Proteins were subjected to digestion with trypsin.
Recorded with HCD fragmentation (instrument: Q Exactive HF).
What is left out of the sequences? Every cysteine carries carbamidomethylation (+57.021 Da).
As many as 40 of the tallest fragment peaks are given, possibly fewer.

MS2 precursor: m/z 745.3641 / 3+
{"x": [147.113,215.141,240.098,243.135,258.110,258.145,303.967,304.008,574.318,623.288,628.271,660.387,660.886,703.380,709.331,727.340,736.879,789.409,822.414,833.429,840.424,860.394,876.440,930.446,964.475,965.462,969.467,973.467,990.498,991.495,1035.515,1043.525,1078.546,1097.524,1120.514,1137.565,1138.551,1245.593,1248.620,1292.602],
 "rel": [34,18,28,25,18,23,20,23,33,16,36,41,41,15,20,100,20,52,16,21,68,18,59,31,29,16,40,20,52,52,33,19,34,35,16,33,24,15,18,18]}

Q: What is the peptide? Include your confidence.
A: EVHDFVLEQFNSSQGELQK
P(correct): 99%
Not ruled out: none

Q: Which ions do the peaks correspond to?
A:
147.11	y1
215.14	LE-28 internal
240.10	EQ-18 internal
243.14	LE internal
258.11	EQ internal
258.15	y2-17
574.32	y5
628.27	b5
709.33	b6-18
727.34	b6
789.41	y7
822.41	b7-18
840.42	b7
876.44	y8
969.47	b8
1097.52	b9

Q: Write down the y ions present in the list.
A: y1, y5, y7 and y8.

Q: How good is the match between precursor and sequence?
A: The error is +2.4 ppm relative to the theoretical m/z of 745.3623.